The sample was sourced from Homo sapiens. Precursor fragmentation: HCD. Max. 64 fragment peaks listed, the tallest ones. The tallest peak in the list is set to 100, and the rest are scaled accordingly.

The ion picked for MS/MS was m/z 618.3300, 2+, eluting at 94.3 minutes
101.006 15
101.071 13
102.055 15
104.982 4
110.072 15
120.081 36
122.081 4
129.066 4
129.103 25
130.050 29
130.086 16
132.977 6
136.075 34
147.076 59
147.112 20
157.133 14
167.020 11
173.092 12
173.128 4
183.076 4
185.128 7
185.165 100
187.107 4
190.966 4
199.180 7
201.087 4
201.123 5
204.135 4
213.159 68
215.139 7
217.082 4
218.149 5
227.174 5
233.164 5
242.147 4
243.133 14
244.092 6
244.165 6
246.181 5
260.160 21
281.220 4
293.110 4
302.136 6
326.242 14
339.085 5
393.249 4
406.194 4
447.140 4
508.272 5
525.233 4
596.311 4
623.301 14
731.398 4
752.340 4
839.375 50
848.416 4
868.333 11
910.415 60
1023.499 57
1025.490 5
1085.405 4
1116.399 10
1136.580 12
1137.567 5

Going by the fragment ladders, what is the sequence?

Precursor (2+) at m/z 618.3300: neutral mass 1234.645 Da.

From a start of water plus a proton (19.018), the y ions read from the C-terminal end:
y1 147.112: +128.094 = K
y2 246.181: +99.069 = V
y3 393.249: +147.068 = F
y4 508.272: +115.023 = D
y5 623.301: +115.029 = D
y6 752.340: +129.039 = E
y7 839.375: +87.035 = S
y8 910.415: +71.040 = A
y9 1023.499: +113.084 = L/I
y10 1136.580: +113.081 = L/I
The whole peptide (MH+) lies 99.07 above the last y ion, matching V

b series, read from the N-terminus, starting from a proton (1.007):
b2 213.159: +212.152 = a mass that would fit L/I + V
b3 326.242: +113.083 = L/I

The assignment is VLLASEDDFVK, and calculation gives its mass as 1234.645 Da. Caveat: nothing in these steps tells L from I.

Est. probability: 99%
Fragment annotation:
147.11: y1
246.18: y2
393.25: y3
508.27: y4
623.30: y5
752.34: y6
839.38: y7
910.42: y8
1023.50: y9
1136.58: y10
213.16: b2
326.24: b3
129.10: y1-H2O
130.09: y1-NH3
185.17: a2
157.13: int(LA-CO)
185.13: int(LA)
199.18: int(LL-CO)
217.08: int(SE)
227.17: int(LL)
102.06: immonium E
120.08: immonium F